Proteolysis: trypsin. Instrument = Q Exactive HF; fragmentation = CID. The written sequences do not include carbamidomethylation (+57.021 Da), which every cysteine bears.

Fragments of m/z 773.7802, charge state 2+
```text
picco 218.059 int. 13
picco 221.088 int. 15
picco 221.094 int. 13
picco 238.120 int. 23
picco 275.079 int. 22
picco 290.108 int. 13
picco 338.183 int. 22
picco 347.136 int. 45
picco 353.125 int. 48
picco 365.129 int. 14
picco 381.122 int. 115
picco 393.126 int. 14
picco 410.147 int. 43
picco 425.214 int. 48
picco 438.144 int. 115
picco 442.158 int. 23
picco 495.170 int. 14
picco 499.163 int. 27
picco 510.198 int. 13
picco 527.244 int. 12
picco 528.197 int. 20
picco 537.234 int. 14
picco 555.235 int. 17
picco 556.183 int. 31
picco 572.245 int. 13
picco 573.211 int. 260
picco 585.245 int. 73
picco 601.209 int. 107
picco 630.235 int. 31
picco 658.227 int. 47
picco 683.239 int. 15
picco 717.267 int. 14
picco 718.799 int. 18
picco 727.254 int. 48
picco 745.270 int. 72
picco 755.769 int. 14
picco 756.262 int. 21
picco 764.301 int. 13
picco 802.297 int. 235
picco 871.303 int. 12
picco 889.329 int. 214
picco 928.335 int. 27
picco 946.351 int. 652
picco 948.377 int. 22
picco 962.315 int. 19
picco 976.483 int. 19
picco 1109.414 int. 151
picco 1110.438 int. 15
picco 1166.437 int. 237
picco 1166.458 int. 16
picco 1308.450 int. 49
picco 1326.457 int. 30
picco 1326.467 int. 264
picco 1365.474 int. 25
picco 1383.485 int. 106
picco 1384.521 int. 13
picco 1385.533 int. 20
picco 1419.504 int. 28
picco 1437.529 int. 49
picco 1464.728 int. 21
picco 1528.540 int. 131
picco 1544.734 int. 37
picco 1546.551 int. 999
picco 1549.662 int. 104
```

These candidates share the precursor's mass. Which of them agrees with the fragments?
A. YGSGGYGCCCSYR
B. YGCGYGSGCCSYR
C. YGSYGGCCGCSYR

Final answer: B, YGCGYGSGCCSYR.

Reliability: confident
Annotated peaks: 1546.551 = prec | 946.351 = y8 | 1326.467 = y11 | 573.211 = a5 | 1166.437 = y10 | 889.329 = y7 | 1109.414 = y9 | 438.144 = b4 | 381.122 = b3 | 601.209 = b5 | 1383.485 = y12 | 585.245 = y4 | 1308.450 = y11-H2O | 353.125 = a3 | 425.214 = y3 | 727.254 = b7-H2O | 658.227 = b6 | 410.147 = a4 | 630.235 = a6 | 928.335 = y8-H2O | 1365.474 = y12-H2O | 275.079 = GCG internal | 338.183 = y2 | 962.315 = b9 | 683.239 = y12-H2O++ | 221.094 = b2 | 218.059 = GC internal